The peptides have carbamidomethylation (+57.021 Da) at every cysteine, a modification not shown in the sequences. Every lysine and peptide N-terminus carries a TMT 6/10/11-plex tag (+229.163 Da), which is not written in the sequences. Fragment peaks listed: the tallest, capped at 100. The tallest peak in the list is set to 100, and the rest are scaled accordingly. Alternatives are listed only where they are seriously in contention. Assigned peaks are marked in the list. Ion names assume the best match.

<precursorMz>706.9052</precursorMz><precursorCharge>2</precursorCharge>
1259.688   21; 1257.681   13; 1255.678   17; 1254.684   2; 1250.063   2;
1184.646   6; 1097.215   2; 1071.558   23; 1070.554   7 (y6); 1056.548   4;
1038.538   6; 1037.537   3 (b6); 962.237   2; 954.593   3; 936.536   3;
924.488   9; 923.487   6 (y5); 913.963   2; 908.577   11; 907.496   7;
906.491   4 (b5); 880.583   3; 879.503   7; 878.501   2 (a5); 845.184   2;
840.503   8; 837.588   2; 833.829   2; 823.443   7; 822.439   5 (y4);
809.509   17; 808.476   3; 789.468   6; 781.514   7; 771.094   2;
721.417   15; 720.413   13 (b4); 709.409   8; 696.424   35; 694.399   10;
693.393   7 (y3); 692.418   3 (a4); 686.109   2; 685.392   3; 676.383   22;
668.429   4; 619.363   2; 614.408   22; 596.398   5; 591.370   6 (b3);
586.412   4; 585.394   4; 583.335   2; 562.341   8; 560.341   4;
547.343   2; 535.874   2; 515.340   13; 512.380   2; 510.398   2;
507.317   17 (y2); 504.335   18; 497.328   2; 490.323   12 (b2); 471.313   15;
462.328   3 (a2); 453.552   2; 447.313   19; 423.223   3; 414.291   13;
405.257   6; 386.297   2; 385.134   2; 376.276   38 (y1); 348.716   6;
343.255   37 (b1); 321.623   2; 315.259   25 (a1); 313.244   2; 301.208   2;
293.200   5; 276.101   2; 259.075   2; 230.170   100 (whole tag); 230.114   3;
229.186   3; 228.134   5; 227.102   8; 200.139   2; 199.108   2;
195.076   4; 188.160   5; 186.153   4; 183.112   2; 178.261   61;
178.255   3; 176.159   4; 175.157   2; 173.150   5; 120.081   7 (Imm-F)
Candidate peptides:
- IFTEWMK (99%)
Theoretical neutral mass: 1411.7939 Da | Explained intensity: 33% | Cleavages seen: 6 of 6 | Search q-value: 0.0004
Likely interfering peptide: ALTVPELTQQVFDAK/3 at m/z 706.74, with b2 414.291, y2 447.313, b3 515.340, y3 562.341, b4 614.408, y4 709.409, y5 808.476, b6 840.503, y6 936.536

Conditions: The sample under study is from Cricetulus griseus. Recorded for this sample: tmt channels: CHO-K1-IgG cells, CHL-YN-IgG cells, lung tissue (triplicates); fraction: 23. The digesting enzyme was trypsin. Instrument: Orbitrap Fusion Lumos (fragmentation by HCD).